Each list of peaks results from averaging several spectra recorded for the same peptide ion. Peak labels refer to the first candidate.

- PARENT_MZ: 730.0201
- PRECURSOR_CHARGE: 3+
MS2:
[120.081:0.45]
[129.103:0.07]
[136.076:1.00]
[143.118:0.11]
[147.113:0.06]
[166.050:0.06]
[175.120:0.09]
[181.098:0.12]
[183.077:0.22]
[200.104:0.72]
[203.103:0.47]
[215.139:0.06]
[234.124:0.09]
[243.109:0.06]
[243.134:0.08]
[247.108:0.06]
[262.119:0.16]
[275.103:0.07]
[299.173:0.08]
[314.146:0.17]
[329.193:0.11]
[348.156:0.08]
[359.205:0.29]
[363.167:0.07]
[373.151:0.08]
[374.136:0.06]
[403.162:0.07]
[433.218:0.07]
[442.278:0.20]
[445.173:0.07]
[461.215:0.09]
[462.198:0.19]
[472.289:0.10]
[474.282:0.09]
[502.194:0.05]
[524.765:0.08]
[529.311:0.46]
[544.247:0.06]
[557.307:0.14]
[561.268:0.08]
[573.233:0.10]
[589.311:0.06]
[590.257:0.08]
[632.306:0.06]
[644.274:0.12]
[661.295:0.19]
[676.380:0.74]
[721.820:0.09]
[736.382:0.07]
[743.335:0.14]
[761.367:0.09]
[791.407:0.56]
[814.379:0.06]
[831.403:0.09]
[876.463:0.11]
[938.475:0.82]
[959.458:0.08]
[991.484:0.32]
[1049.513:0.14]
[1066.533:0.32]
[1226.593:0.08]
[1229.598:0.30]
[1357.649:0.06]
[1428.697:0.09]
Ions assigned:
- y2, 203.10
- y3, 359.21
- y4, 472.29
- y5, 529.31
- y6, 676.38
- y7, 791.41
- y8, 938.48
- y9, 1066.53
- y10, 1229.60
- y11, 1357.65
- y12, 1428.70
- b2, 200.10
- b3, 314.15
- b4, 461.22
- b5, 590.26
- b6, 661.30
- b8, 831.40
- b9, 959.46
- y9-NH3, 1049.51
- y9-H2O(2+), 524.77
- b2-NH3, 183.08
- b5-NH3, 573.23
- b6-NH3, 644.27
- b7-NH3, 743.34
- b8-NH3, 814.38
- a4, 433.22
- internal NF-CO, 234.12
- internal QN, 243.11
- internal NF, 262.12
- internal VAQ, 299.17
- internal FEA, 348.16
- internal AQY, 363.17
- internal NFEA, 462.20
- internal FGLR, 474.28
- Imm-F, 120.08
- Imm-Y, 136.08
Top hit: AQNFEAVAQYQFDFGLRPS [confident]
Modifications: none | Theoretical neutral mass: 2187.0385 Da | Explained intensity: 78% | Bond coverage: 16 of 18 | Order not fixed by the main ion series: A1-Q2, P18-S19

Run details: Source species: Escherichia coli. Fragmentation type: HCD.